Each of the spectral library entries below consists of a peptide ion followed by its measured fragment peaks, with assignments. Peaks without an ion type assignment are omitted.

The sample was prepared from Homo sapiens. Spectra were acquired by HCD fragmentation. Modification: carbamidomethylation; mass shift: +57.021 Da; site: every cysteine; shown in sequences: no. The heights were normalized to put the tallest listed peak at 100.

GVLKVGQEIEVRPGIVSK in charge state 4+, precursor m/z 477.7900
129.102 / 100 = a(2), 755.933 / 19 = y(14)^2, 706.399 / 15 = y(13)^2, 147.113 / 14 = y(1),
585.019 / 13 = y(16)^3+i, 234.146 / 12 = y(2), 584.683 / 11 = y(16)^3, 157.098 / 9 = b(2),
242.186 / 9 = a(3), 492.797 / 9 = y(9)^2, 546.986 / 8 = y(15)^3, 428.273 / 8 = y(8)^2,
130.086 / 6 = y(1)-NH3, 549.339 / 6 = y(10)^2, 102.056 / 5 = immonium E, 984.581 / 5 = y(9)
Estimated confidence: 0.99